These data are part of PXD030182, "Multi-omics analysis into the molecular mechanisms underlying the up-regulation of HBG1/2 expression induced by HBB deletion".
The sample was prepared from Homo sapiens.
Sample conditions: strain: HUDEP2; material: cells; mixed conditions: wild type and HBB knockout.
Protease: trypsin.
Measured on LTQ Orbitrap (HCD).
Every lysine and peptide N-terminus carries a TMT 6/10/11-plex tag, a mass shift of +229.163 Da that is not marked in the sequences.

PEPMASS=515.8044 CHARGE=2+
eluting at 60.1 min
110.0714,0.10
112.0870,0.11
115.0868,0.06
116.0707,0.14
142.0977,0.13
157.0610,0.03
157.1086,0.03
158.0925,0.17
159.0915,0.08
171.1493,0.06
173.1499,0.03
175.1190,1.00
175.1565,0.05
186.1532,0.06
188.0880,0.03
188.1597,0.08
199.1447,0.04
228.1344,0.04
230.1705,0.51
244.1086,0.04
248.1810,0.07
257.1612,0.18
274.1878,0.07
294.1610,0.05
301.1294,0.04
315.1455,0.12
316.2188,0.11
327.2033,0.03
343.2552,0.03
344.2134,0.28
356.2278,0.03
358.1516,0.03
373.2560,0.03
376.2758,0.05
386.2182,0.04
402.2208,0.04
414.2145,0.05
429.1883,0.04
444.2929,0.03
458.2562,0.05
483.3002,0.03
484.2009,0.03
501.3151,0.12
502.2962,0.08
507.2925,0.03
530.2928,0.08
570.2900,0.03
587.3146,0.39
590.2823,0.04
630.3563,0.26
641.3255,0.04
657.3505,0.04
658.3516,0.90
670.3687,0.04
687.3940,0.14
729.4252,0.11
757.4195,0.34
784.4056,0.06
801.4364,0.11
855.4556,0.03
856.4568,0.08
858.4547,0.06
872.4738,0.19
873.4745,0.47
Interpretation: NWGAVVR
Match probability: 0.99
Formula: C44[13C]4H76N13[15N]O11
Calculated monoisotopic mass: 1029.5923 Da
Explained intensity: 71%
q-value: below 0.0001
Protein's organism: Homo sapiens
Fragment annotation:
y1+	175.12
y2+	274.19
y3+	373.26
y4+	444.29
y5+	501.32
y6+	687.39
b1+	344.21
b2+	530.29
b3+	587.31
b4+	658.35
b5+	757.42
y1-H2O+	157.11
y1-NH3+	158.09
y2-NH3+	257.16
y3-NH3+	356.23
y6-NH3+	670.37
b3-NH3+	570.29
b4-NH3+	641.33
a1+	316.22
a2+	502.30
a4+	630.36
a5+	729.43
precursor-NH3++	507.29
int VV-CO	171.15
int VV	199.14
int GAV	228.13
int WG	244.11
int WGA	315.15
int GAVV	327.20
int WGAV	414.21
imm R-NH3	112.09
imm W	159.09
intact tag	230.17